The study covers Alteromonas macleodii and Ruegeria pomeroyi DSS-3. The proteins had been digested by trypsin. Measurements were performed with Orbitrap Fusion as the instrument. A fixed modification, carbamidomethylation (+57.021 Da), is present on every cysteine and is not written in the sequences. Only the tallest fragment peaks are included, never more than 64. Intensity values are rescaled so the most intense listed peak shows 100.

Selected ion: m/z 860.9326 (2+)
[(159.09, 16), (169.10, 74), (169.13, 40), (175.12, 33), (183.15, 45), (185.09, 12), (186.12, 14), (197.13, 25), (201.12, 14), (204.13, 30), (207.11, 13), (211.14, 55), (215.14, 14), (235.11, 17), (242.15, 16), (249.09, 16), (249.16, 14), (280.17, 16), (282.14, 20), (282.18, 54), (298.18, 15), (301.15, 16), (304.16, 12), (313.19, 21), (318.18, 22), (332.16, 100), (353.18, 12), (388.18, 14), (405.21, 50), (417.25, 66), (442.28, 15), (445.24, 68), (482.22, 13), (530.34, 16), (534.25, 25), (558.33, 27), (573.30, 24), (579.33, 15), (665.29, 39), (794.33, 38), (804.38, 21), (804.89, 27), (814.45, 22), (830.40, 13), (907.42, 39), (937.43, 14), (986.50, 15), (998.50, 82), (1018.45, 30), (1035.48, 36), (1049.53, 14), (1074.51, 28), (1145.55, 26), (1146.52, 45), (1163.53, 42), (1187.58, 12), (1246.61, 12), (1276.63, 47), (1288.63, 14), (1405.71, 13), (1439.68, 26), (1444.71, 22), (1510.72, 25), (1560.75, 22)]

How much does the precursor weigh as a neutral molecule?
It is 1719.851 Da, since (m/z − 1.00728) × 2 gives that value.

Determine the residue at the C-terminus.
Lysine, written K.

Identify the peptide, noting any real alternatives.
* LPAYLQQLEMESNGK	very high, 99%

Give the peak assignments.
332.16,internal PAY
169.10,internal PA
445.24,b4
417.25,a4
211.14,b2
282.18,b3
405.21,y4
1276.63,y11
1146.52,y10-NH3
183.15,a2
1163.53,y10
665.29,y6
907.42,y8
794.33,y7
1035.48,y9
204.13,y2
1018.45,y9-NH3
558.33,b5
804.89,y14^2+ isotope
1439.68,y12
534.25,y5
1510.72,y13
573.30,internal PAYLQ
318.18,y3
814.45,b7
804.38,y14^2+
235.11,internal AY
301.15,y3-NH3
242.15,internal LQ
530.34,a5
388.18,y4-NH3
186.12,y2-H2O
207.11,internal AY-CO

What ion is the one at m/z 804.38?
The annotation at m/z 804.38 is y14^2+, which stands for the last 14 residues (PAYLQQLEMESNGK), charge 2+.

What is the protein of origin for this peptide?
Glucose-6-phosphate isomerase (pgi, Q5LRS9, Ruegeria pomeroyi), residues 330 to 344.

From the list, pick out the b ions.
b2, b3, b4, b5 and b7.

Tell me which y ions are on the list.
y2, y3, y4, y5, y6, y7, y8, y9, y10, y11, y12, y13 and y14.